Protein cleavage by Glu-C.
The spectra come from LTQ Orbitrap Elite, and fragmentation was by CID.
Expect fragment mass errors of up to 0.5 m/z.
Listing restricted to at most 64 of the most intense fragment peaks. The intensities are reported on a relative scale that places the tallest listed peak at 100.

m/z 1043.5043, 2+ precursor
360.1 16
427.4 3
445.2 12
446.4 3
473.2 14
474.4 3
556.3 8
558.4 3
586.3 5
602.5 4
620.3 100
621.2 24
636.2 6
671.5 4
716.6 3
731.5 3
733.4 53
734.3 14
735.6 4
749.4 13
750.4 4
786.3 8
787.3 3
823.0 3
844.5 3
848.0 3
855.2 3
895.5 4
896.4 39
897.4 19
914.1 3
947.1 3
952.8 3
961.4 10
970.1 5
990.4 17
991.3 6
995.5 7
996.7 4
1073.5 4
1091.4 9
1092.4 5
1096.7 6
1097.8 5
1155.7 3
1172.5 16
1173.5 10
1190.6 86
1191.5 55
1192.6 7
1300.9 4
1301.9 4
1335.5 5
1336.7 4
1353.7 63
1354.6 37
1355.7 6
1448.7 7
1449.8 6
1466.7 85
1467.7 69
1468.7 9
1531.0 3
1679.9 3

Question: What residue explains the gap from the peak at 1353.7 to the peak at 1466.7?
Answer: A gap of 113.0 fits leucine or isoleucine (L/I), residue mass 113.1.

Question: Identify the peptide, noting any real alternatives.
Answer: GADKLADDGFTVYLPDFLE
Posterior probability: 0.99
Competing matches: none found

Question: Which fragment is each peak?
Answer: 556.3 -> b6, 620.3 -> y5, 621.2 -> y5 isotope, 733.4 -> y6, 734.3 -> y6 isotope, 786.3 -> b8, 787.3 -> b8 isotope, 896.4 -> y7, 897.4 -> y7 isotope, 990.4 -> b10, 991.3 -> b10 isotope, 995.5 -> y8, 996.7 -> y8 isotope, 1073.5 -> b11-H2O, 1091.4 -> b11, 1092.4 -> b11 isotope, 1172.5 -> b12-H2O, 1190.6 -> b12, 1191.5 -> b12 isotope, 1335.5 -> b13-H2O, 1353.7 -> b13, 1354.6 -> b13 isotope, 1448.7 -> b14-H2O, 1466.7 -> b14, 1467.7 -> b14 isotope

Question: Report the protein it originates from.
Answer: Uncharacterized AIM2 family protein C30D10.14 (SPBC30D10.14, O14359), residues 61 to 79.